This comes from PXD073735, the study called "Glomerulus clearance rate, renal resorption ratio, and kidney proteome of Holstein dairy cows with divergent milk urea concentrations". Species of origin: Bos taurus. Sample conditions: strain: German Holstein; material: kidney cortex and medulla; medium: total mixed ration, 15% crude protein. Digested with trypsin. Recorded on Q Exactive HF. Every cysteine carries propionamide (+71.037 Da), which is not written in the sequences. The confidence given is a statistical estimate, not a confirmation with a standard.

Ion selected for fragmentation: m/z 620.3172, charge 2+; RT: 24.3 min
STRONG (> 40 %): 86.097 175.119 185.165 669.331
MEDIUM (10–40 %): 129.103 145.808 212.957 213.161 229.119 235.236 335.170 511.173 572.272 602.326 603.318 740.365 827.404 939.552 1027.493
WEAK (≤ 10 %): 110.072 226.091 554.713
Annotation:
- y1, 175.12
- y5, 572.27
- y6, 669.33
- y6^2, 335.17
- y7, 740.37
- y8, 827.40
- y10, 1027.49
- b2, 213.16
- a2, 185.17
- int(VE), 229.12
- imm. L/I, 86.10
Match: LVEASAPPGQDR
Conf.: 99%
Other candidates: -
Formula: C52H86N16O19
Calculated monoisotopic mass: 1238.6255 Da
From protein: Ectonucleoside triphosphate diphosphohydrolase 8 (ENTPD8, A0JND9)
Protein positions: 386-397
Organism: Bos taurus
Precursor neutral mass: 1238.620 Da